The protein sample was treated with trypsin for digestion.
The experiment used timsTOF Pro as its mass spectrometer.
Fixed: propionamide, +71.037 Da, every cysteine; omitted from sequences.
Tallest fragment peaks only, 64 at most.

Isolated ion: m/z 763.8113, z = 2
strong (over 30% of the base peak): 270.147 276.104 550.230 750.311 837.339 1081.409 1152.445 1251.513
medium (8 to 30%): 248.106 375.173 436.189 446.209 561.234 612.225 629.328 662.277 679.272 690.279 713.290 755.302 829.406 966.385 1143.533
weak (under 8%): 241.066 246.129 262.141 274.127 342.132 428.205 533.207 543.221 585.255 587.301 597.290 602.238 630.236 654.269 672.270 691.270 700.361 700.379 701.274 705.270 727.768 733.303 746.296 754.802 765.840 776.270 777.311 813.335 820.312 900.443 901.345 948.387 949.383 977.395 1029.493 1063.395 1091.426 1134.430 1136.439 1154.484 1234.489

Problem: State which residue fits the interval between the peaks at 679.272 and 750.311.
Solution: Observed difference: 71.039. Matching residue: alanine (A). Residue mass: 71.037.

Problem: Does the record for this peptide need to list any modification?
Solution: No, nothing to report.

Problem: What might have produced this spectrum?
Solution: TCVADESAENCDK
Confidence: very high

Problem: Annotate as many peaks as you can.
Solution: a2 248.11 | y2 262.14 | b2 276.10 | b3 375.17 | b4-H2O 428.21 | y3 436.19 | b4 446.21 | y4-NH3 533.21 | b5-H2O 543.22 | y4 550.23 | b5 561.23 | b6-H2O 672.27 | y5 679.27 | b6 690.28 | y12^2 713.29 | y6 750.31 | p-H2O^2 754.80 | p-NH3^2 755.30 | b7 777.31 | y7-NH3 820.31 | y7 837.34 | y8-H2O 948.39 | y8 966.39 | b9 977.40 | y9-H2O 1063.40 | y9 1081.41 | b10 1091.43 | y10-H2O 1134.43 | y10 1152.45 | y11-NH3 1234.49 | y11 1251.51

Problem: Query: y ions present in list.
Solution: y2, y3, y4, y5, y6, y7, y8, y9, y10, y11 and y12.